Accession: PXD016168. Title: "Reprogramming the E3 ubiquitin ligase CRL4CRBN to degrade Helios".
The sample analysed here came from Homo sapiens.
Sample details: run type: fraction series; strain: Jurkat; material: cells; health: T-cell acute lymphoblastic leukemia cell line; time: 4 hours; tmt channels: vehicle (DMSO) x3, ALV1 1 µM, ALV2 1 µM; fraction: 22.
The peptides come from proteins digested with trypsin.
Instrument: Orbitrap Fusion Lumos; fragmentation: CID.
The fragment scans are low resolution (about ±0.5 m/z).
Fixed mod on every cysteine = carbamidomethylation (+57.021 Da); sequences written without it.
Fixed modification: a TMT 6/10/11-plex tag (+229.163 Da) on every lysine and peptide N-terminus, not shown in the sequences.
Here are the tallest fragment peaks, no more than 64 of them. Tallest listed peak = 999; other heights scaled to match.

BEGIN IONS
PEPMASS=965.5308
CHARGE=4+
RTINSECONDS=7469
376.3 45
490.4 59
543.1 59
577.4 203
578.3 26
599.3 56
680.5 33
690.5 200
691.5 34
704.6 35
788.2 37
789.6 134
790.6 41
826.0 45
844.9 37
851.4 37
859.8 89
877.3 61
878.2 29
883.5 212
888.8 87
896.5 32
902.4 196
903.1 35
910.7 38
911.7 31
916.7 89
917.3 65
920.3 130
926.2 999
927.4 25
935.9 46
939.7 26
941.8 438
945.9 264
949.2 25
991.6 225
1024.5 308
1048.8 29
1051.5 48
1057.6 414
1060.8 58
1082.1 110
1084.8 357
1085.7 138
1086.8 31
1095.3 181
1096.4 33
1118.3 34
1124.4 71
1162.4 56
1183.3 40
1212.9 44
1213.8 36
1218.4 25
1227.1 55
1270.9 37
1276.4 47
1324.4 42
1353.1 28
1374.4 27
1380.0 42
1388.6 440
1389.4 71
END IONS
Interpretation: AYTDFQNNHSSPKPTTLNTAGAPVVVISNK
Reliability: 0.99
Other possibilities: none
Calculated mass: 3858.0884 Da
Precursor mass error: +1.5 ppm
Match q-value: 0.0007
Source protein: Zinc finger and BTB domain-containing protein 24 (ZBTB24, O43167)
Residues: 124-153
Taxon: Homo sapiens
Labelled peaks: 926.2 = b22 3+, 1388.6 = b22 2+, 1057.6 = b26 3+, 1084.8 = y8, 1024.5 = b25 3+, 991.6 = b24 3+, 883.5 = b20 3+, 577.4 = y3, 690.5 = y4, 902.4 = b21 3+, 1095.3 = b27 3+, 1085.7 = y8 isotope, 789.6 = y5, 859.8 = b19 3+, 888.8 = y6, 490.4 = y2, 376.3 = y1, 1212.9 = y10, 1324.4 = b20 2+, 790.6 = y5 isotope, 1183.3 = y19 2+, 1213.8 = y10 isotope, 691.5 = y4 isotope, 680.5 = b4, 578.3 = y3 isotope